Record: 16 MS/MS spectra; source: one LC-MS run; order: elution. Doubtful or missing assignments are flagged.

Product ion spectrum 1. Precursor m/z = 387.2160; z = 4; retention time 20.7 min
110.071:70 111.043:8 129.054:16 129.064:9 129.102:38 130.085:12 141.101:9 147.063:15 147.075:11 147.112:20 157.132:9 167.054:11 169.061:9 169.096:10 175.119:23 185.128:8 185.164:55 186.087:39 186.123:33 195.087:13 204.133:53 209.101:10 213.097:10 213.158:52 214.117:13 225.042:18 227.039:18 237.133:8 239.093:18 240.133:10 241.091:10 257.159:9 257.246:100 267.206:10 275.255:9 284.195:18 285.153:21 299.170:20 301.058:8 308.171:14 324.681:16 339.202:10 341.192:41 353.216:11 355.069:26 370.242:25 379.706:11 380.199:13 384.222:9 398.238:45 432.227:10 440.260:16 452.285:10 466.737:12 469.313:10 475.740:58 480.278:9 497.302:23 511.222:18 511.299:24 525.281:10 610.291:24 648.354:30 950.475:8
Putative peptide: VLANVVSSQHAVHGK, probability 99%
Peak annotations: 110.07 Imm-H | 129.10 y1-H2O | 130.09 y1-NH3 | 147.11 y1 | 157.13 internal LA-CO | 185.13 internal LA | 185.16 a2 | 186.09 internal AN | 186.12 y2-H2O | 195.09 internal HG | 204.13 y2 | 209.10 internal HA | 213.16 b2 | 214.12 internal NV | 237.13 internal VH | 284.20 b3 | 285.15 internal ANV | 299.17 internal LAN | 308.17 internal HAV | 324.68 y6^2 | 341.19 y3 | 370.24 a4 | 380.20 y7-NH3^2 | 384.22 internal ANVV | 398.24 b4 | 432.23 y8^2 | 440.26 y4 | 466.74 y9-H2O^2 | 469.31 a5 | 475.74 y9^2 | 480.28 b5-NH3 | 497.30 b5 | 511.30 y5 | 525.28 y10^2 | 648.35 y6 | 950.48 y9

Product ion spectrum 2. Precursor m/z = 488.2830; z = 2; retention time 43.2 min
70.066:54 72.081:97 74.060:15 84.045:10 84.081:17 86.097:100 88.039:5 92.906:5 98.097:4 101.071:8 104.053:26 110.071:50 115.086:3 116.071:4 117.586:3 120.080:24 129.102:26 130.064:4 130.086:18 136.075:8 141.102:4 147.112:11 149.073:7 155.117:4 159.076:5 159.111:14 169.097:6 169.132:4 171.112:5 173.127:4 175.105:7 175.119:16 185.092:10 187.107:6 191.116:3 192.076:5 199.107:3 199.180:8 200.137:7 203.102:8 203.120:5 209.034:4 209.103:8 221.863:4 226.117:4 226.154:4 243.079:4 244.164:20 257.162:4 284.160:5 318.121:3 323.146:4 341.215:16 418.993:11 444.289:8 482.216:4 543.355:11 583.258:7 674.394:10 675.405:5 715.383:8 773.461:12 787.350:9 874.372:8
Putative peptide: TTVMVGLVR, probability 98%
Peak annotations: 72.08 Imm-V | 74.06 a1 | 86.10 Imm-L/I | 104.05 Imm-M | 171.11 internal GL | 175.11 a2 | 175.12 y1 | 185.09 b2-H2O | 203.10 b2 | 284.16 b3-H2O | 444.29 y4 | 543.36 y5 | 674.39 y6 | 773.46 y7
Looks chimeric with: VSGFTFC(+57.02)R/2 at m/z 487.23, with 187.11 b2 | 482.22 y3 | 583.26 y4 | 787.35 y6 | 874.37 y7

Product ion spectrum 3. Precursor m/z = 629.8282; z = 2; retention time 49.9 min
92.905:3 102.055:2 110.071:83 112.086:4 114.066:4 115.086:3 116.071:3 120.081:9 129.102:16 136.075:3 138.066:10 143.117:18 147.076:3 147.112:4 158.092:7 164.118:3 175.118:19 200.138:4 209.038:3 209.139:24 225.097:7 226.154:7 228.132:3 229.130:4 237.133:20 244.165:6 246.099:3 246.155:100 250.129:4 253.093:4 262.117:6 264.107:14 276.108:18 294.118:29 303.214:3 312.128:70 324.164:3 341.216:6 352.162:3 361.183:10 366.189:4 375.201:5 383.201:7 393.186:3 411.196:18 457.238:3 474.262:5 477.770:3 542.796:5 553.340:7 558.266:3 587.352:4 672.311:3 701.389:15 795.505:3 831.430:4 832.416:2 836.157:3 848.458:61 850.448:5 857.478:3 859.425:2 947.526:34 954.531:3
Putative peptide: SSHVFNLLDAR, probability 99%
Peak annotations: 110.07 Imm-H | 112.09 Imm-R-NH3 | 120.08 Imm-F | 147.08 a2 | 158.09 y1-NH3 | 175.12 y1 | 200.14 internal NL-CO | 209.14 internal HV-CO | 225.10 internal SH | 228.13 internal NL | 229.13 y2-NH3 | 237.13 internal HV | 246.16 y2 | 262.12 internal FN | 294.12 b3-H2O | 312.13 b3 | 324.16 internal SHV | 341.22 internal NLL | 361.18 y3 | 375.20 internal FNL | 383.20 a4 | 393.19 b4-H2O | 411.20 b4 | 457.24 y4-NH3 | 474.26 y4 | 542.80 y9^2 | 558.27 b5 | 587.35 y5 | 672.31 b6 | 701.39 y6 | 831.43 y7-NH3 | 848.46 y7 | 947.53 y8

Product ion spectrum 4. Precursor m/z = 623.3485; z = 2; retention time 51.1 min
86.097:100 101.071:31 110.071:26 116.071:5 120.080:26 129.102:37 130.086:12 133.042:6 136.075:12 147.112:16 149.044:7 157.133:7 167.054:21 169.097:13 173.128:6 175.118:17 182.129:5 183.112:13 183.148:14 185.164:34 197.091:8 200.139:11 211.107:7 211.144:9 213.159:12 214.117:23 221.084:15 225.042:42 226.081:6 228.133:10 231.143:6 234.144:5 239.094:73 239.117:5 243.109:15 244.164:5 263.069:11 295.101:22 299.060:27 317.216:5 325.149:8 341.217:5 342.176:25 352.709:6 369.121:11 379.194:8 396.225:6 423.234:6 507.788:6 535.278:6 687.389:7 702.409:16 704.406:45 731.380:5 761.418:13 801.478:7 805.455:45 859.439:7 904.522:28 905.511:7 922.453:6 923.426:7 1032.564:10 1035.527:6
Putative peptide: VNQVTPALFTR, probability 99%
Peak annotations: 86.10 Imm-L/I | 101.07 Imm-Q | 120.08 Imm-F | 175.12 y1 | 197.09 b2-NH3 | 214.12 b2 | 325.15 b3-NH3 | 342.18 b3 | 352.71 y6^2 | 423.23 y3 | 507.79 y9-H2O^2 | 704.41 y6 | 805.46 y7 | 904.52 y8

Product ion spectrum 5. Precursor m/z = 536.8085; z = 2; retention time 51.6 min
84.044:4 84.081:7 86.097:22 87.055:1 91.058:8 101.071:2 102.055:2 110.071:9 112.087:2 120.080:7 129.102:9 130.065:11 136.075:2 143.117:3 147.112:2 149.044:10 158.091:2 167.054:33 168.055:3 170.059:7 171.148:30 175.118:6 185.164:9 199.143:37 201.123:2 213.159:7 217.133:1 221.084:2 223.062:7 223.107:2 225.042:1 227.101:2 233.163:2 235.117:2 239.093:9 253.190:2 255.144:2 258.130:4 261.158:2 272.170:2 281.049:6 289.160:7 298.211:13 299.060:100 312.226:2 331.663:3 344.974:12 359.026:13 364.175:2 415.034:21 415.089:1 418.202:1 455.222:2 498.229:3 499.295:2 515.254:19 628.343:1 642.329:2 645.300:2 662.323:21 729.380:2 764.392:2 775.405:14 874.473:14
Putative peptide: VVVIFPEGGR, probability 99%
Peak annotations: 84.04 Imm-E-H2O | 86.10 Imm-L/I | 102.06 Imm-E | 112.09 Imm-R-NH3 | 120.08 Imm-F | 158.09 y1-NH3 | 171.15 a2 | 175.12 y1 | 199.14 b2 | 258.13 y5^2 | 289.16 y3 | 298.21 b3 | 312.23 internal VVI | 331.66 y6^2 | 418.20 y4 | 498.23 y5-NH3 | 515.25 y5 | 645.30 y6-NH3 | 662.32 y6 | 775.41 y7 | 874.47 y8

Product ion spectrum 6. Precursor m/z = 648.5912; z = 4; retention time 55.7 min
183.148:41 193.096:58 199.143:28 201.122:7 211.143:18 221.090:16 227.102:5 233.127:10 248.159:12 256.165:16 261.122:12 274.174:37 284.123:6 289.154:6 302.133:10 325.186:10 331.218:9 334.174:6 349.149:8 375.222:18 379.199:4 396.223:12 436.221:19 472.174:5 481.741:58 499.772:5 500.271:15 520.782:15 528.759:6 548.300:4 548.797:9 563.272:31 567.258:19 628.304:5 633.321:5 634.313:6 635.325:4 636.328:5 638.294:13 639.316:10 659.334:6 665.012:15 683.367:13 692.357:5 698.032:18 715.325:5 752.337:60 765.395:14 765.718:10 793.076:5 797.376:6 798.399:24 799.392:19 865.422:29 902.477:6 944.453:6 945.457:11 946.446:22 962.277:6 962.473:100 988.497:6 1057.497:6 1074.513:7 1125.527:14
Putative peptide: VVVSDVPGTTRDPIDSLVTHGDRR, probability 90%
Peak annotations: 199.14 b2 | 331.22 y2 | 500.27 b5 | 520.78 y9^2 | 665.01 y18^3 | 683.37 y12^2 | 698.03 y19^3 | 765.40 y21^3 | 798.40 y22^3 | 988.50 y18-NH3^2
Looks chimeric with: AVYPINAMGMTK/2 at m/z 648.33, with 248.16 y2 | 334.17 b3 | 379.20 y3 | 436.22 y4 | 567.26 y5 | 638.29 y6 | 752.34 y7 | 865.42 y8 | 962.47 y9

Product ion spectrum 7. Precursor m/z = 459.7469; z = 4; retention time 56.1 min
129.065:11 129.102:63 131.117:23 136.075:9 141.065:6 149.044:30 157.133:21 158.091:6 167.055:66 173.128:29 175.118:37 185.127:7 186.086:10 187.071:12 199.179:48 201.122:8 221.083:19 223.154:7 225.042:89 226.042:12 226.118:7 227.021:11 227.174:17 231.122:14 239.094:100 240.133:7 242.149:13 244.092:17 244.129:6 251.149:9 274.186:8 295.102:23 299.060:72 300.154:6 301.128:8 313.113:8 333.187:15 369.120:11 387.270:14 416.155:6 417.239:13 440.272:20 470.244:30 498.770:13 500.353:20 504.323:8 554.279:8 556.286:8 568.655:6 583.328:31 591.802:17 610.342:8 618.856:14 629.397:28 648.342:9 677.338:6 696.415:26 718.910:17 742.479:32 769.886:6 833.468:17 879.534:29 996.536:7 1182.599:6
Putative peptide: ILAGGELADYHLLHSAR, probability 99%
Peak annotations: 136.08 Imm-Y | 158.09 y1-NH3 | 175.12 y1 | 186.09 internal AGG | 199.18 a2 | 227.17 b2 | 244.09 internal GGE | 300.15 internal GEL | 333.19 y3 | 416.16 internal DYH | 417.24 y7^2 | 470.24 y4 | 498.77 y8^2 | 556.29 y9^2 | 583.33 y5 | 591.80 y10^2 | 648.34 y11^2 | 696.42 y6 | 769.89 y14^2 | 833.47 y7 | 996.54 y8 | 1182.60 y10
Looks chimeric with: LQGVSINDKHIEIIVR/4 at m/z 459.27, with 242.15 b2 | 274.19 y2 | 387.27 y3 | 500.35 y4 | 629.40 y5 | 742.48 y6 | 879.53 y7

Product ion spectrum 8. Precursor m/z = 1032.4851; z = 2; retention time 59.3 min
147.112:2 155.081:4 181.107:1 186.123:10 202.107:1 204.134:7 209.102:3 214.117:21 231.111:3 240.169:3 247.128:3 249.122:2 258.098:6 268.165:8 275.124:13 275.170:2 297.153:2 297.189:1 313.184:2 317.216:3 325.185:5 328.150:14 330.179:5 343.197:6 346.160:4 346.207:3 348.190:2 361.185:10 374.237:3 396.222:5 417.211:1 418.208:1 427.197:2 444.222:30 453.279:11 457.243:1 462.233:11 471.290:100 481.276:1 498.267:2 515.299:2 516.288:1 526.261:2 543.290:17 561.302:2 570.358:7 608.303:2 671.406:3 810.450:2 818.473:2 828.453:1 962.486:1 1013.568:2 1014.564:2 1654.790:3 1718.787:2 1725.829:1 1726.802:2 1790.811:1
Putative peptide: HHAPYGVFEGM(+15.99)TIFDAGAK, probability 90%
Peak annotations: 147.11 y1 | 247.13 a2 | 275.12 b2 | 275.17 y3 | 328.15 b3-H2O | 346.16 b3 | 346.21 y4 | 608.30 y6 | 962.49 y10-CH4SO | 1725.83 y17-CH4SO

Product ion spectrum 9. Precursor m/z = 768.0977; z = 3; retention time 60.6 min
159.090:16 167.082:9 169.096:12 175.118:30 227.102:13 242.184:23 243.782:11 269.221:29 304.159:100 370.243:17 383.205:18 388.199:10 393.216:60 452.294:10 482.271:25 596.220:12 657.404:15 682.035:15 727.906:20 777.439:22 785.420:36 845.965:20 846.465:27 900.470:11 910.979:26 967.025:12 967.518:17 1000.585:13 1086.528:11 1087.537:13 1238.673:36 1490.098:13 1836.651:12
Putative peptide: LKQLEHVIGLTAVDPIRDER, probability 90%
Peak annotations: 175.12 y1 | 242.18 b2 | 304.16 y2 | 370.24 b3 | 393.22 y6^2 | 482.27 internal DPIR | 727.91 y13^2 | 777.44 y14^2 | 785.42 y6 | 845.97 y15^2 | 846.47 y15^2 iso1 | 900.47 y7 | 967.03 y17^2 | 967.52 y17^2 iso1 | 1000.59 b9-H2O

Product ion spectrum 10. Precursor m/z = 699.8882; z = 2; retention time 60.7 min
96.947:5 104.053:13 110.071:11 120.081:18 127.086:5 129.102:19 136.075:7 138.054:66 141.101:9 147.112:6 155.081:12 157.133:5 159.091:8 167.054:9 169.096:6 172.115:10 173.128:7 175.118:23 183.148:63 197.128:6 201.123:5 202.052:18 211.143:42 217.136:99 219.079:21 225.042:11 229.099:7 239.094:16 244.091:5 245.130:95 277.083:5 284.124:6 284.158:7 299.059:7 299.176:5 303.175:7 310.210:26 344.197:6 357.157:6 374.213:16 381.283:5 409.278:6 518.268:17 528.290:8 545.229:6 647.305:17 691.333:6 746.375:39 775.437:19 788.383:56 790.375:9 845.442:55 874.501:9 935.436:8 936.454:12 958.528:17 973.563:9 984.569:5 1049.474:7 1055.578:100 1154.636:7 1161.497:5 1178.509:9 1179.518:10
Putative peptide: MLVPIVVEQTNR, probability 99%
Peak annotations: 104.05 Imm-M | 175.12 y1 | 183.15 internal PI-CO | 197.13 internal VP | 211.14 internal PI | 217.14 a2 | 245.13 b2 | 310.21 internal LVP | 344.20 b3 | 409.28 internal VPIV | 518.27 y4 | 528.29 y9^2 | 647.31 y5 | 746.38 y6 | 845.44 y7 | 958.53 y8 | 1055.58 y9 | 1154.64 y10
Looks chimeric with: AM(+15.99)ENFPMWAGAR/2 at m/z 698.81, with 219.08 b2 | 303.18 y3 | 374.21 y4 | 691.33 y6 | 788.38 y7

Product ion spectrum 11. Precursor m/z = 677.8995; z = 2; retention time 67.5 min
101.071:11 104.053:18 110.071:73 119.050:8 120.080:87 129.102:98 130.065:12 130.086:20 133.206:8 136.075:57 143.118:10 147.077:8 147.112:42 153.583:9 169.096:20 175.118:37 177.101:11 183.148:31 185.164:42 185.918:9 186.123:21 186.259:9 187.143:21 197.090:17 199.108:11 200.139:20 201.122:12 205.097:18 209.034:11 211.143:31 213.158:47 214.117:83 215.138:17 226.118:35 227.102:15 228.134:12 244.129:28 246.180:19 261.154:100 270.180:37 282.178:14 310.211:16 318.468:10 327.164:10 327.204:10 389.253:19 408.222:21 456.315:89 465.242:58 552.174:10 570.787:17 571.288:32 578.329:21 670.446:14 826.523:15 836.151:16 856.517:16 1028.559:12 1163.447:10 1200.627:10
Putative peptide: VNLDSGVTIPIVK, probability 99%
Peak annotations: 129.10 y1-H2O | 130.09 y1-NH3 | 147.11 y1 | 186.12 a2 | 197.09 b2-NH3 | 214.12 b2 | 226.12 internal SGV-H2O | 244.13 internal SGV | 246.18 y2 | 310.21 internal PIV | 327.20 b3 | 456.32 y4 | 670.45 y6

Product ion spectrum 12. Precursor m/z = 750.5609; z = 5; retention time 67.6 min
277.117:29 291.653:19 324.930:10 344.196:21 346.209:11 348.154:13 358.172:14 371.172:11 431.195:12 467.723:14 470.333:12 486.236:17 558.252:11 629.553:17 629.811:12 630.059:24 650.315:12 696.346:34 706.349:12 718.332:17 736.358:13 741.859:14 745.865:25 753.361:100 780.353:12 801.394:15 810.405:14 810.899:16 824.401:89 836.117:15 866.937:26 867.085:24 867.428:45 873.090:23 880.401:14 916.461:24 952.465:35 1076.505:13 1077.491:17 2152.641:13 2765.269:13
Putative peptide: QVFEAAKPPKEWYVIHGADHNDTYQAGGGPYFR, probability 60%
Peak annotations: 291.65 y4^2 | 348.15 internal FEA | 358.17 b3-NH3 | 486.24 b4-H2O | 558.25 b5-NH3 | 696.35 y6 | 753.36 y7 | 801.39 internal PPKEWY | 824.40 y8 | 952.47 y9

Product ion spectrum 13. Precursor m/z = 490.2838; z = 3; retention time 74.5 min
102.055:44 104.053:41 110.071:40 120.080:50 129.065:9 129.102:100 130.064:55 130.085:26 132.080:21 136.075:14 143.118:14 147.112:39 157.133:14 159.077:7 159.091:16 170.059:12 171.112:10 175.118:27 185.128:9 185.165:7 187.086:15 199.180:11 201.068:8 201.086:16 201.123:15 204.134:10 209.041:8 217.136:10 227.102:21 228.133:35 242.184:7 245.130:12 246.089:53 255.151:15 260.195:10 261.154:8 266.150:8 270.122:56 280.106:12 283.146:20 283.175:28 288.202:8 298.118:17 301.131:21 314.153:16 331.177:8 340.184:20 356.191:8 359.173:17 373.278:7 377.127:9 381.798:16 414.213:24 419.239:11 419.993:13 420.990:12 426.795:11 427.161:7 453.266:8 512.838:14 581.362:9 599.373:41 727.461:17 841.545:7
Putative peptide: EWEALIKPELLK, probability 99%
Peak annotations: 102.06 a1 | 129.10 y1-H2O | 130.09 y1-NH3 | 147.11 y1 | 159.09 Imm-W | 242.18 y2-H2O | 260.20 y2 | 298.12 b2-H2O | 373.28 y3 | 427.16 b3-H2O | 512.84 y9^2 | 581.36 y5-H2O | 599.37 y5 | 727.46 y6

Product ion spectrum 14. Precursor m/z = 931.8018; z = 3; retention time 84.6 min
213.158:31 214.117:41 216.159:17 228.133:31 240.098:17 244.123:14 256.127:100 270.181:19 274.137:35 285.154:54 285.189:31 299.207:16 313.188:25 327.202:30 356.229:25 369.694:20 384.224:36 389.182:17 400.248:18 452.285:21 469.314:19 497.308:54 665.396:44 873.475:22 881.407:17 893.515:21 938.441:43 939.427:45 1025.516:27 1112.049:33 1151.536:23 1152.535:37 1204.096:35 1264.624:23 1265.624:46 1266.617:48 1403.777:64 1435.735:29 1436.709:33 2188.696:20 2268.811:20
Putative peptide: SSVINAGDGWHEHPTQALLDLYTIR, probability 90%
Peak annotations: 256.13 b3-H2O | 274.14 b3 | 313.19 internal QAL | 327.20 internal VIN | 665.40 y5 | 893.52 y7 | 1025.52 y17^2 | 1204.10 y21^2 | 1403.78 y12

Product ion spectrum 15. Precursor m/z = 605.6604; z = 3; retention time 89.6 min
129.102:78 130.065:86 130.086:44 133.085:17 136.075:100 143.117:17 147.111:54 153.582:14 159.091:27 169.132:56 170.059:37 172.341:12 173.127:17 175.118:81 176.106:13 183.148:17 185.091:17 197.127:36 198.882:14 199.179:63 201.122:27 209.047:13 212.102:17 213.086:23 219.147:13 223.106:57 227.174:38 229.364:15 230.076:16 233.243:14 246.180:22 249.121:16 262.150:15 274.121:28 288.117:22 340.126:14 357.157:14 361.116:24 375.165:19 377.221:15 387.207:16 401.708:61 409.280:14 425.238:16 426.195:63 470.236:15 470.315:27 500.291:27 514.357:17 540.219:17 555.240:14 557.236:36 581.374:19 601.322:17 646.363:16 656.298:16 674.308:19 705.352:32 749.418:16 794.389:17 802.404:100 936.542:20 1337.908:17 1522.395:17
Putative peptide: LIIC(+57.02)ITEGIPVNDMVK, probability 90%
Peak annotations: 129.10 y1-H2O | 130.09 y1-NH3 | 147.11 y1 | 199.18 a2 | 227.17 b2 | 246.18 y2 | 288.12 internal TEG | 357.16 internal C(+57.02)IT-H2O | 361.12 internal NDM | 375.17 internal C(+57.02)IT | 377.22 y3 | 401.71 y7^2 | 426.20 internal PVND | 500.29 b4 | 557.24 internal PVNDM | 705.35 y6 | 802.40 y7

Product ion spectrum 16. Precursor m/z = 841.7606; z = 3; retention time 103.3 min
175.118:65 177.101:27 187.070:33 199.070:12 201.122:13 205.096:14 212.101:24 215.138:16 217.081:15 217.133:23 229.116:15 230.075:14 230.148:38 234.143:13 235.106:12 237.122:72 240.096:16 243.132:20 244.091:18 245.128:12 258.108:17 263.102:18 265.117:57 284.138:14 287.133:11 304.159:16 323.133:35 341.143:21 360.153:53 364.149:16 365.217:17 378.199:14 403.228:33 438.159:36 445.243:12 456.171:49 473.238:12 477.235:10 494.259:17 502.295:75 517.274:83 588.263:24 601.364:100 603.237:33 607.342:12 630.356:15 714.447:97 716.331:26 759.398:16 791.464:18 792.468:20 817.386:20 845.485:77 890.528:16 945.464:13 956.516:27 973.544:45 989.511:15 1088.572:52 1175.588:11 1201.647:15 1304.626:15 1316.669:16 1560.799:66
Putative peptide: EGATDFLTKPFDIDQMLVVVER, probability 99%
Peak annotations: 175.12 y1 | 187.07 b2 | 199.07 internal TD-H2O | 201.12 internal DI-CO | 215.14 internal LT | 217.08 internal TD | 217.13 internal PF-CO | 229.12 internal DI | 230.15 internal TK | 235.11 internal DF-CO | 240.10 b3-H2O | 244.09 internal DQ | 245.13 internal PF | 258.11 b3 | 263.10 internal DF | 287.13 y2-NH3 | 304.16 y2 | 341.14 b4-H2O | 360.15 internal PFD | 364.15 internal TDF | 403.23 y3 | 456.17 b5-H2O | 473.24 b9-H2O^2 | 477.24 internal TDFL | 502.30 y4 | 588.26 internal PFDID | 601.36 y5 | 603.24 b6-H2O | 714.45 y6 | 845.49 y7 | 945.46 b9-H2O | 956.52 y8-NH3 | 973.54 y8 | 1088.57 y9 | 1201.65 y10 | 1316.67 y11 | 1560.80 y13
Looks chimeric with: TYLEWMVELPWSK/2 at m/z 841.42, with 234.14 y2 | 265.12 b2 | 378.20 b3 | 517.27 y4 | 630.36 y5 | 759.40 y6 | 989.51 y8 | 1175.59 y9 | 1304.63 y10

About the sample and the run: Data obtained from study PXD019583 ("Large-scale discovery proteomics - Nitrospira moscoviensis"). The sample derives from Nitrospira moscoviensis. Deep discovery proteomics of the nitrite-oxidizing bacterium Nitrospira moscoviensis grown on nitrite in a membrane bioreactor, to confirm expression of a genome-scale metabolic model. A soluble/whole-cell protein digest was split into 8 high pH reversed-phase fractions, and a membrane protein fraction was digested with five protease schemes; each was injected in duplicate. Conditions of this sample: run type: fraction series; strain: M-1; genome: NZ_CP011801.1; material: cells; medium: NOB mineral salts medium with nitrite; setting: membrane bioreactor, steady state; extract: soluble protein fraction, high pH reversed-phase fractionated; fraction: high pH fraction 6. Cleaved with trypsin. Note that the instrument was Q Exactive.